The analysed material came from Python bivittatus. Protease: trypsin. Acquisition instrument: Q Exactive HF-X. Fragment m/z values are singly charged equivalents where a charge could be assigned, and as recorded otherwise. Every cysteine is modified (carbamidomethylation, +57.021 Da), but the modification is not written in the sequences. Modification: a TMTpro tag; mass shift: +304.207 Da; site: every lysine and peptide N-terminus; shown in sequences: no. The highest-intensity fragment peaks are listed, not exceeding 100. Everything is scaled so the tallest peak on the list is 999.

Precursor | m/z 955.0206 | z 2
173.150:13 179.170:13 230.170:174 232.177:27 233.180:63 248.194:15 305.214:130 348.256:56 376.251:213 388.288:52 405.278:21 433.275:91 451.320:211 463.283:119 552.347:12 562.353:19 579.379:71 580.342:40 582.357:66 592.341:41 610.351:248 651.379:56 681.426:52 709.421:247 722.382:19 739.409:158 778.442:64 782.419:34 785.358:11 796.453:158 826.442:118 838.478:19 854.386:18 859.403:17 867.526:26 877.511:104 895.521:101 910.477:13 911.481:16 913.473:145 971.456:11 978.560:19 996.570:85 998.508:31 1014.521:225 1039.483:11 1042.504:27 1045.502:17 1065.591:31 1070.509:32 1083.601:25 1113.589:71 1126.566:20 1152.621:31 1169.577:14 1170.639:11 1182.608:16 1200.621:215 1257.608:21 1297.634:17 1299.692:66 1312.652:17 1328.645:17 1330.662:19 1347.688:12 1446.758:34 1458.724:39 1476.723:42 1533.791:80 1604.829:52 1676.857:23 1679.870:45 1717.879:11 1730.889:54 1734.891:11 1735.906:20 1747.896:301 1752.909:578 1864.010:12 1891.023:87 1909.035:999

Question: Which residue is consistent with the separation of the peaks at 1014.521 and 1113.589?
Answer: The two peaks differ by 99.068; this matches valine (V), residue mass 99.068.

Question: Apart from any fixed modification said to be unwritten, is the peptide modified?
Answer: No.

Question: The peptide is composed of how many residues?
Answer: A total of 12 residues.

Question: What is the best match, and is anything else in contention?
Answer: ASFVSVTSSCQK
Estimated confidence: 99%

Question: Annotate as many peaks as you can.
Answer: 305.214 = intact tag, 348.256 = a1, 376.251 = b1, 451.320 = y1, 463.283 = b2, 562.353 = y2-NH3, 579.379 = y2, 582.357 = a3, 592.341 = b3-H2O, 610.351 = b3, 681.426 = a4, 709.421 = b4, 722.382 = y3-NH3, 739.409 = y3, 778.442 = b5-H2O, 796.453 = b5, 826.442 = y4, 867.526 = a6, 877.511 = b6-H2O, 895.521 = b6, 913.473 = y5, 978.560 = b7-H2O, 996.570 = b7, 1014.521 = y6, 1065.591 = b8-H2O, 1083.601 = b8, 1113.589 = y7, 1152.621 = b9-H2O, 1170.639 = b9, 1182.608 = y8-H2O, 1200.621 = y8, 1299.692 = y9, 1312.652 = b10-H2O, 1330.662 = b10, 1446.758 = y10, 1458.724 = b11, 1533.791 = y11, 1909.035 = prec

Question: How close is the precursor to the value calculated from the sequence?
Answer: Computed m/z 955.0209, giving -0.3 ppm error.